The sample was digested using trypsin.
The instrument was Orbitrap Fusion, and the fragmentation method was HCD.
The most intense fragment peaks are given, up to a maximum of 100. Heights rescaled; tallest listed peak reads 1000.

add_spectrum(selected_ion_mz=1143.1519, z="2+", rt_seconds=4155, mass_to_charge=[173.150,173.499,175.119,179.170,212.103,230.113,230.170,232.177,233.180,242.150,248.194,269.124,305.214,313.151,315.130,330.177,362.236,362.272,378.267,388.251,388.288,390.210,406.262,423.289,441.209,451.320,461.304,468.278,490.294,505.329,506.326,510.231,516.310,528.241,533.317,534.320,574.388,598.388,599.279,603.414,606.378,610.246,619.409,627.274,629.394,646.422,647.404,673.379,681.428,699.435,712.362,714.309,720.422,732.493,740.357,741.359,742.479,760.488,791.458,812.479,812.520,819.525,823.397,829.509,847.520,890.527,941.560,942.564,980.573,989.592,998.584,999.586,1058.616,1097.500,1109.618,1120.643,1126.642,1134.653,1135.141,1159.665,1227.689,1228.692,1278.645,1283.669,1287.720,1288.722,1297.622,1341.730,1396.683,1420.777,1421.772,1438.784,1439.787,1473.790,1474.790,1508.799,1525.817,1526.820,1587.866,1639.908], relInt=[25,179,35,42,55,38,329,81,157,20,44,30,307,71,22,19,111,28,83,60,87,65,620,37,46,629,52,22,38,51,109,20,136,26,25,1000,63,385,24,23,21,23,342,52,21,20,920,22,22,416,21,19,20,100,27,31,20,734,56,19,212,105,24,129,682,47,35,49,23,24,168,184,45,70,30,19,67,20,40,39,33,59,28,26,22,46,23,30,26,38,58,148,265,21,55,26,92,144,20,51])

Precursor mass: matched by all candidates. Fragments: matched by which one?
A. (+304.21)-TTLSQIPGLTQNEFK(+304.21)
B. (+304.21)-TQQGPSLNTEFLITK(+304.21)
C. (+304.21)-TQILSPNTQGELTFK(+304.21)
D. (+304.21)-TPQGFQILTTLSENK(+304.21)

The peptide is (+304.21)-TQILSPNTQGELTFK(+304.21) (C).

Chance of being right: 0.99
Matched peaks: [(212.103, "internal-PN"), (230.113, "internal-TQ"), (242.150, "internal-QI"), (305.214, "intact tag"), (313.151, "internal-PNT"), (315.130, "internal-QGE"), (378.267, "a1+"), (406.262, "b1+"), (441.209, "internal-PNTQ"), (451.320, "y1+"), (506.326, "a2+"), (516.310, "b2-H2O+"), (534.320, "b2+"), (598.388, "y2+"), (619.409, "a3+"), (627.274, "internal-PNTQGE"), (629.394, "b3-H2O+"), (647.404, "b3+"), (681.428, "y3-H2O+"), (699.435, "y3+"), (732.493, "a4+"), (742.479, "b4-H2O+"), (760.488, "b4+"), (812.520, "y4+"), (819.525, "a5+"), (829.509, "b5-H2O+"), (847.520, "b5+"), (941.560, "y5+"), (980.573, "y6-H2O+"), (998.584, "y6+"), (999.586, "y6+ isotope"), (1058.616, "b7+"), (1109.618, "y7-NH3+"), (1126.642, "y7+"), (1159.665, "b8+"), (1227.689, "y8+"), (1287.720, "b9+"), (1341.730, "y9+"), (1420.777, "y10-H2O+"), (1421.772, "y10-H2O+ isotope"), (1438.784, "y10+"), (1473.790, "b11+"), (1508.799, "y11-NH3+"), (1525.817, "y11+"), (1526.820, "y11+ isotope")]